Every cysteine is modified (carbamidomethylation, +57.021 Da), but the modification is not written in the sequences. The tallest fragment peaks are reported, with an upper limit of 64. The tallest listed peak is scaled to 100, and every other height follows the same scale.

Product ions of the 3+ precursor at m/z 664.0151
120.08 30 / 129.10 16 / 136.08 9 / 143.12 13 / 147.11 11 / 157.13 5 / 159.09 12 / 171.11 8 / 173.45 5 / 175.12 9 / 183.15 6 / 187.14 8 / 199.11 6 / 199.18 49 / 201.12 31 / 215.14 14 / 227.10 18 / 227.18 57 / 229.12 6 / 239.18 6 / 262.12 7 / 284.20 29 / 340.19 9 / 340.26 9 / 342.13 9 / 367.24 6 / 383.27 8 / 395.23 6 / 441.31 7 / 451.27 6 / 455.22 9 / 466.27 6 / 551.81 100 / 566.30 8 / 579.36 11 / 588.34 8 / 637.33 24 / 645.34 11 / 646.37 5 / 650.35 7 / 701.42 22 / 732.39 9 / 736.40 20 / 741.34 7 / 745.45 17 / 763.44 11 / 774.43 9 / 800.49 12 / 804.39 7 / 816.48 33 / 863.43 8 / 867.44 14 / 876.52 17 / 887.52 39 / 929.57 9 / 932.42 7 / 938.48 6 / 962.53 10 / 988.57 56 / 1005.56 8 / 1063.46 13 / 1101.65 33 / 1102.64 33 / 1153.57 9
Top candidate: GLLVPDEITNAMVADYLR
Match confidence: 99%
Other contenders: -
Modifications: none | Molecular formula: C88H144N22O28S | Calculated monoisotopic mass: 1989.0241 Da | Mass error: -0.3 ppm | Bonds covered: 11 of 17 | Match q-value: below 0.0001 | Precursor neutral mass: 1989.023 Da | Order not fixed by the main ion series: G1-L2, P5-I8, T9-N10, Y16-L17
Matched peaks: 175.12 (y1) | 451.27 (y3) | 566.30 (y4) | 637.33 (y5) | 736.40 (y6) | 867.44 (y7) | 938.48 (y8) | 1153.57 (y10) | 804.39 (y14++) | 171.11 (b2) | 284.20 (b3) | 383.27 (b4) | 143.12 (a2) | 136.08 (imm. Y)
Likely co-fragmented peptide: LLITSVIDNLVK (2+), giving 147.11 (y1) | 227.18 (b2) | 340.26 (b3) | 441.31 (b4) | 588.34 (y5) | 701.42 (y6) | 800.49 (y7) | 887.52 (y8) | 988.57 (y9) | 1101.65 (y10)

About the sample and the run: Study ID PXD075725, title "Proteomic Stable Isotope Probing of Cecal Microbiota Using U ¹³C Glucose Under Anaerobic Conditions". The sample: organism: mouse cecal microbiota; treatment: 100% U-13C glucose labelling; medium: deoxygenated M9 medium with 0.3 g/L sodium thioglycolate; setting: anaerobic incubation. Digestion enzyme: trypsin. The instrument was Orbitrap Fusion Lumos, and the fragmentation method was HCD.